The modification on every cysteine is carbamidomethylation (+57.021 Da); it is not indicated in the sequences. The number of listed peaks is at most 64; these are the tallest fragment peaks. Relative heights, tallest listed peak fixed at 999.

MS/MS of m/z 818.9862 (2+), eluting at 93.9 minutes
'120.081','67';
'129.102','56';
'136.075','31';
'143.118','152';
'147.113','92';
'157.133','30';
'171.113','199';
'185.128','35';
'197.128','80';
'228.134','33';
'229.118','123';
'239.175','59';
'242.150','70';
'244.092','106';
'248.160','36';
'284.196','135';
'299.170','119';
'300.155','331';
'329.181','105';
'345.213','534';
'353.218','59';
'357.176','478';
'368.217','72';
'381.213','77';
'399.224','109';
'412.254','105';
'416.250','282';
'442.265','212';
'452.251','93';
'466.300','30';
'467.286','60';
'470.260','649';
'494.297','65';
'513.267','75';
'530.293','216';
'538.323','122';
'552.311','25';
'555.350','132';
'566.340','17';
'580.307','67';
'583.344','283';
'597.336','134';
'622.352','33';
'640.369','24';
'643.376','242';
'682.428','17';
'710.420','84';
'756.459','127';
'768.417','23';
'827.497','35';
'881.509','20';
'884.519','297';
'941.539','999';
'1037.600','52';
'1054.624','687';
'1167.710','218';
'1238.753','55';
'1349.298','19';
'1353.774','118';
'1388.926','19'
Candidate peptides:
#1 GIIDAILGGAILNAPTK - 0.99
Modifications: none
Elemental formula: C74H129N19O22
Precursor error: +1.2 ppm
Intensity explained: 80%
Backbone bonds with an ion: 15 of 16
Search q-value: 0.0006
Residues whose order the peaks leave open: G1-I2
Marked peaks:
'120.081','67' "unassigned";
'129.102','56' "y1-H2O";
'136.075','31' "unassigned";
'143.118','152' "a2";
'147.113','92' "y1";
'157.133','30' "internal AI-CO";
'171.113','199' "b2";
'185.128','35' "internal AI";
'197.128','80' "unassigned";
'228.134','33' "internal LN";
'229.118','123' "internal ID";
'239.175','59' "unassigned";
'242.150','70' "internal GAI";
'244.092','106' "unassigned";
'248.160','36' "y2";
'284.196','135' "b3";
'299.170','119' "internal LNA";
'300.155','331' "internal IDA";
'329.181','105' "unassigned";
'345.213','534' "y3";
'353.218','59' "unassigned";
'357.176','478' "unassigned";
'368.217','72' "unassigned";
'381.213','77' "b4-H2O";
'399.224','109' "b4";
'412.254','105' "internal AILN";
'416.250','282' "y4";
'442.265','212' "a5";
'452.251','93' "b5-H2O";
'466.300','30' "unassigned";
'467.286','60' "unassigned";
'470.260','649' "b5";
'494.297','65' "unassigned";
'513.267','75' "y5-NH3";
'530.293','216' "y5";
'538.323','122' "unassigned";
'552.311','25' "unassigned";
'555.350','132' "a6";
'566.340','17' "unassigned";
'580.307','67' "unassigned";
'583.344','283' "b6";
'597.336','134' "unassigned";
'622.352','33' "unassigned";
'640.369','24' "unassigned";
'643.376','242' "y6";
'682.428','17' "unassigned";
'710.420','84' "unassigned";
'756.459','127' "y7";
'768.417','23' "unassigned";
'827.497','35' "y8";
'881.509','20' "b10";
'884.519','297' "y9";
'941.539','999' "y10";
'1037.600','52' "y11-NH3";
'1054.624','687' "y11";
'1167.710','218' "y12";
'1238.753','55' "y13";
'1349.298','19' "unassigned";
'1353.774','118' "y14";
'1388.926','19' "unassigned"

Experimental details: Digestion enzyme: trypsin. The experiment used Q Exactive HF as its mass spectrometer.